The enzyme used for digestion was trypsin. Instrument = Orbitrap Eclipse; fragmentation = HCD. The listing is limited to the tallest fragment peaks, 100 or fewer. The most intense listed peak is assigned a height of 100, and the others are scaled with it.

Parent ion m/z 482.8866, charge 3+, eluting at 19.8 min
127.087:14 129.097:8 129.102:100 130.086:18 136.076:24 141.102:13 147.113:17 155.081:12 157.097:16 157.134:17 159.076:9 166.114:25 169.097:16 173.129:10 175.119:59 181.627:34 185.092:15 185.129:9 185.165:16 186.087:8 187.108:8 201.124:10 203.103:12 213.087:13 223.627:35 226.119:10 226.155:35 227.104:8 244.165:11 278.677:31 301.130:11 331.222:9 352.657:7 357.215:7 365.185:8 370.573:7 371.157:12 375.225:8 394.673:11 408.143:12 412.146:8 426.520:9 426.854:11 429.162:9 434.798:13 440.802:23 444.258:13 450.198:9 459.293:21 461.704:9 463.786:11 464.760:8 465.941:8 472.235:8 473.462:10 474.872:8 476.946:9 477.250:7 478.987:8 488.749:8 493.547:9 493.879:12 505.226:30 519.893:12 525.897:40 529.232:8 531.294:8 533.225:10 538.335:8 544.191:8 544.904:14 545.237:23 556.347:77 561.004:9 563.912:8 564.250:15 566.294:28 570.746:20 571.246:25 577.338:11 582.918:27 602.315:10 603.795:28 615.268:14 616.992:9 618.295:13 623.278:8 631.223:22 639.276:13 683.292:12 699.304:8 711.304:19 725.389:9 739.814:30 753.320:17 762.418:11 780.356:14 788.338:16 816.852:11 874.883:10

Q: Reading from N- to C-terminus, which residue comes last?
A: The residue is lysine (K).

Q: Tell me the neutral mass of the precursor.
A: M = (m/z − 1.00728) × 3 = 1445.638 Da.

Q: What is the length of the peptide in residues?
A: 13 amino acid residues.

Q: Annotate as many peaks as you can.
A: y1 = 147.113 | y4 = 459.293 | y5 = 556.347 | y5^2 = 278.677 | b2 = 185.092 | b6 = 631.223 | y1-H2O = 129.102 | y1-NH3 = 130.086 | y5-H2O = 538.335 | a2 = 157.097

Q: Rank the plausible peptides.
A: SPSEDDMEPPKSK
Confidence in the match: near certain

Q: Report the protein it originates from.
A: Nucleolar RNA helicase 2 (LOC100774208, A0A8C2MB35), residues 59 to 71; the same sequence is also encoded elsewhere (other genes: 1).

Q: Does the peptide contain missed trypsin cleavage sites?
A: Missed cleavage count: 1; located after K11.

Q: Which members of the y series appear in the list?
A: y1, y4 and y5.